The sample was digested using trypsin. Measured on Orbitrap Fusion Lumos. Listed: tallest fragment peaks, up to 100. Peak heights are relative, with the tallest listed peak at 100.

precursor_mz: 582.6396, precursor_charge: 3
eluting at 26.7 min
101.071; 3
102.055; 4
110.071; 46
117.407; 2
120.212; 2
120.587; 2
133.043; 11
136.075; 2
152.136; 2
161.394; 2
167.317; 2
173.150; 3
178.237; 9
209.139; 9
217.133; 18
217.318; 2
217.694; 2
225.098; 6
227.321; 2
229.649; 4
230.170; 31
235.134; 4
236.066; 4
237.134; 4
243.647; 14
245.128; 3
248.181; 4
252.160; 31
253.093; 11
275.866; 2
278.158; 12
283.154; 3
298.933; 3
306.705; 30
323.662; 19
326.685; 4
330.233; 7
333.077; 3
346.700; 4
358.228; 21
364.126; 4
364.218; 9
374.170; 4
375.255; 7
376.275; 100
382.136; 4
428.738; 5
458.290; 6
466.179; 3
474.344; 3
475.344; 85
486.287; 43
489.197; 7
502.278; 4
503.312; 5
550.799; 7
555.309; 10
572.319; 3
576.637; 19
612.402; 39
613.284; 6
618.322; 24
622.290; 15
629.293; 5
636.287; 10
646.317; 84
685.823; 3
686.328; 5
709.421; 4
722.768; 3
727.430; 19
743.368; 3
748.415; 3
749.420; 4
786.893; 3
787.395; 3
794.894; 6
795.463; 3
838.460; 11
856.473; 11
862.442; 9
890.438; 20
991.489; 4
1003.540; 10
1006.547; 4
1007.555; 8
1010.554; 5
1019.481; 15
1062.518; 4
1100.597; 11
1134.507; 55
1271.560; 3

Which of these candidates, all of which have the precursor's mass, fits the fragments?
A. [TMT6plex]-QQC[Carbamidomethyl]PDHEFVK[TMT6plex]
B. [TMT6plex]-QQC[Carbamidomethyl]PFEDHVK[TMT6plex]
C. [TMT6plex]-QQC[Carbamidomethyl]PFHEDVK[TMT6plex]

Choice B ([TMT6plex]-QQC[Carbamidomethyl]PFEDHVK[TMT6plex]).

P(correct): 99%
Ions assigned: [(376.275, "y1"), (475.344, "y2"), (612.402, "y3"), (306.705, "y3^2"), (727.430, "y4"), (364.218, "y4^2"), (856.473, "y5"), (428.738, "y5^2"), (1003.540, "y6"), (502.278, "y6^2"), (1100.597, "y7"), (550.799, "y7^2"), (358.228, "b1"), (486.287, "b2"), (646.317, "b3"), (743.368, "b4"), (890.438, "b5"), (1019.481, "b6"), (1134.507, "b7"), (1271.560, "b8"), (636.287, "b8^2"), (685.823, "b9^2"), (709.421, "y4-H2O"), (838.460, "y5-H2O"), (686.328, "y9-NH3^2"), (629.293, "b3-NH3"), (330.233, "a1"), (458.290, "a2"), (618.322, "a3"), (862.442, "a5"), (991.489, "a6"), (576.637, "precursor-H2O^3"), (209.139, "internal HV-CO"), (217.133, "internal PF-CO"), (225.098, "internal DH-CO"), (237.134, "internal HV"), (245.128, "internal PF"), (253.093, "internal DH"), (364.126, "internal EDH-H2O"), (374.170, "internal PFE"), (382.136, "internal EDH"), (489.197, "internal PFED"), (101.071, "imm. Q"), (102.055, "imm. E"), (110.071, "imm. H"), (133.043, "imm. C(cam)"), (230.170, "cleaved tag")]